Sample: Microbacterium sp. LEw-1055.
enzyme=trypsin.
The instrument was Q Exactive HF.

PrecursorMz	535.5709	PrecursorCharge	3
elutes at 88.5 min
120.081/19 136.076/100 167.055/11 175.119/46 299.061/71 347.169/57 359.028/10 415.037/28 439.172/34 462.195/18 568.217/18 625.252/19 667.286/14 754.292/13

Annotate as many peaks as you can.
- immonium Y, 136.076
- y1, 175.119
- y3, 347.169
- b3, 439.172
- y4, 462.195
- b4, 568.217
- y5, 625.252
- b5, 667.286
- y6, 754.292

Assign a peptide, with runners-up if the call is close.
DWHEVLAEYDGDR
Confidence in the match: 99%
Other candidates: none

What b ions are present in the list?
b3, b4 and b5.